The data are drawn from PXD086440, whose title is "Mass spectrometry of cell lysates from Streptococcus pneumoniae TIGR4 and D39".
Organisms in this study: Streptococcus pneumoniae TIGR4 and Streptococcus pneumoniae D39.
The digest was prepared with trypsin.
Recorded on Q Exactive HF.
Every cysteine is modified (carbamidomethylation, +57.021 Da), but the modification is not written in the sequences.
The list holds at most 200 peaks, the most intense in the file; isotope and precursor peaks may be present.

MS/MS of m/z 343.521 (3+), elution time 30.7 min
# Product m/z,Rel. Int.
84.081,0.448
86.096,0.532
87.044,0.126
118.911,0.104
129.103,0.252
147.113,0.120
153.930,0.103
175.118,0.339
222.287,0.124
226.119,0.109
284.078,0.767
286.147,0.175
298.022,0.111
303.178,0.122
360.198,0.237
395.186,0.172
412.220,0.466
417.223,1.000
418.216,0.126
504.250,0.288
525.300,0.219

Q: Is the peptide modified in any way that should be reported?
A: No reportable modification.

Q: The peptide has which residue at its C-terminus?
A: R (arginine).

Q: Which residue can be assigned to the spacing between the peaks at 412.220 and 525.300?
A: The gap equals 113.080 and corresponds to leucine or isoleucine (L/I), which has a residue mass of 113.084.

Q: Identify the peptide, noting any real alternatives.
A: KPADLSGGQR
Est. probability: 99%

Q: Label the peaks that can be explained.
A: 417.223 is y4 | 86.096 is Imm-L/I | 412.220 is b4 | 84.081 is Imm-K-NH3 | 175.118 is y1 | 504.250 is y5 | 360.198 is y3 | 525.300 is b5 | 286.147 is y2-NH3 | 395.186 is b4-NH3 | 303.178 is y2

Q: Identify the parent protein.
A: Sugar ABC transporter, ATP-binding protein (SPD_1409, A0A0H2ZMS4, Streptococcus pneumoniae), residues 132 to 141.

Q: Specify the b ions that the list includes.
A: b4 and b5.